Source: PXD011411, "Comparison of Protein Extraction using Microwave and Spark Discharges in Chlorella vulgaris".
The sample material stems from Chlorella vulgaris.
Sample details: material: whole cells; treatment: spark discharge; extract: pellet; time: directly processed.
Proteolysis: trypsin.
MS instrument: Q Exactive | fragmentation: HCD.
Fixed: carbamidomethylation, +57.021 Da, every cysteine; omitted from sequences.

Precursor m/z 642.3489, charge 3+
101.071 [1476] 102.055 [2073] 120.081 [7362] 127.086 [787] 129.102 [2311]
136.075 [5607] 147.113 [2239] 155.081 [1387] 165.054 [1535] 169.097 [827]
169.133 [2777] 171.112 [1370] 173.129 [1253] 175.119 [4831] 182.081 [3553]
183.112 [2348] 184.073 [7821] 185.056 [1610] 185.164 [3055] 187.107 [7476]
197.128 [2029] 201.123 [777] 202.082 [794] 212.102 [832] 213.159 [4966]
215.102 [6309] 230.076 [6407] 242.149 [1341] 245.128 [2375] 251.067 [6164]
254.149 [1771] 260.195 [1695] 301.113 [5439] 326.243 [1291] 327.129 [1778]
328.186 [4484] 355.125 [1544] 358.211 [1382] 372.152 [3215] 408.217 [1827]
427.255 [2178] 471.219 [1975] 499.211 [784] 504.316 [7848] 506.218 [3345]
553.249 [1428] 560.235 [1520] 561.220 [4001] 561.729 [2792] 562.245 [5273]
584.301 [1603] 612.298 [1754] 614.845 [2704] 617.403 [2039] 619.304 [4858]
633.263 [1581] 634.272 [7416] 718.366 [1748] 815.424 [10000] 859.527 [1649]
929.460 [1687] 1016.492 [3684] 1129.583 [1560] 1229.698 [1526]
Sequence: DNAAVLVLLSNPVISEDR
Posterior probability: 0.99
Intensity explained: 31% | Protein match: Uncharacterized protein (D9Q98_006994, A0A9D4YUL0) | Organism: Chlorella vulgaris
Explained peaks:
101.071 [1476][unassigned] 102.055 [2073][imm(E)] 120.081 [7362][unassigned] 127.086 [787][unassigned] 129.102 [2311][unassigned]
136.075 [5607][unassigned] 147.113 [2239][unassigned] 155.081 [1387][unassigned] 165.054 [1535][unassigned] 169.097 [827][unassigned]
169.133 [2777][unassigned] 171.112 [1370][unassigned] 173.129 [1253][unassigned] 175.119 [4831][y1] 182.081 [3553][unassigned]
183.112 [2348][unassigned] 184.073 [7821][unassigned] 185.056 [1610][unassigned] 185.164 [3055][unassigned] 187.107 [7476][unassigned]
197.128 [2029][unassigned] 201.123 [777][unassigned] 202.082 [794][a2] 212.102 [832][unassigned] 213.159 [4966][unassigned]
215.102 [6309][unassigned] 230.076 [6407][b2] 242.149 [1341][int(AAV)] 245.128 [2375][unassigned] 251.067 [6164][unassigned]
254.149 [1771][unassigned] 260.195 [1695][unassigned] 301.113 [5439][b3] 326.243 [1291][int(LVL)] 327.129 [1778][unassigned]
328.186 [4484][unassigned] 355.125 [1544][b4-NH3] 358.211 [1382][unassigned] 372.152 [3215][b4] 408.217 [1827][y7^2]
427.255 [2178][unassigned] 471.219 [1975][b5] 499.211 [784][unassigned] 504.316 [7848][unassigned] 506.218 [3345][y4]
553.249 [1428][unassigned] 560.235 [1520][unassigned] 561.220 [4001][unassigned] 561.729 [2792][unassigned] 562.245 [5273][unassigned]
584.301 [1603][b6] 612.298 [1754][unassigned] 614.845 [2704][unassigned] 617.403 [2039][unassigned] 619.304 [4858][y5]
633.263 [1581][unassigned] 634.272 [7416][unassigned] 718.366 [1748][y6] 815.424 [10000][y7] 859.527 [1649][unassigned]
929.460 [1687][y8] 1016.492 [3684][y9] 1129.583 [1560][y10] 1229.698 [1526][unassigned]